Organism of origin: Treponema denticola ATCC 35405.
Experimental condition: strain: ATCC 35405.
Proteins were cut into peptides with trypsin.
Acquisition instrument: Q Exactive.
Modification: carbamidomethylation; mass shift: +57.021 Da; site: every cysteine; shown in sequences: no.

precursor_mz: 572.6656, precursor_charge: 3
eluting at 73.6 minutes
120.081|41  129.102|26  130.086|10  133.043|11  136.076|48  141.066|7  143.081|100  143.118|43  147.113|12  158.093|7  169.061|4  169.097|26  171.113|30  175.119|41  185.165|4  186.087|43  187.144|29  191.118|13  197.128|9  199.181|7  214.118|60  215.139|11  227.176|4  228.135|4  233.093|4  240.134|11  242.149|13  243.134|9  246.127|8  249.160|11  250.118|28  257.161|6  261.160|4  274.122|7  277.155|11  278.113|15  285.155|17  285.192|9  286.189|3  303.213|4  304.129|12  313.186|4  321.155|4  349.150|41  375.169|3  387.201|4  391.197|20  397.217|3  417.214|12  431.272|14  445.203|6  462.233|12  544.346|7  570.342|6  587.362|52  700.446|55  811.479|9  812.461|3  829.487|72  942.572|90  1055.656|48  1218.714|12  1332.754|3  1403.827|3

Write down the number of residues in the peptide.
Number of residues: 16.

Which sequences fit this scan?
AAAVANYLIELGVQKR, high

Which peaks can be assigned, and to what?
136.076 immonium Y, 143.081 b2, 143.118 int. AV-CO, 158.093 y1-NH3, 171.113 int. AV, 175.119 y1, 186.087 int. AN, 199.181 int. LI-CO, 214.118 b3, 215.139 int. IE-CO, 227.176 int. LI, 228.135 int. VQ, 242.149 int. AAV, 243.134 int. IE, 249.160 int. YL-CO, 250.118 int. NY-CO, 257.161 y4-NH3++, 277.155 int. YL, 278.113 int. NY, 285.155 int. VAN, 285.192 a4, 286.189 y2-NH3, 303.213 y2, 313.186 b4, 349.150 int. ANY, 391.197 int. NYL, 431.272 y3, 462.233 int. ANYL, 587.362 y5, 700.446 y6, 811.479 y7-H2O, 812.461 y7-NH3, 829.487 y7, 942.572 y8, 1055.656 y9, 1218.714 y10, 1332.754 y11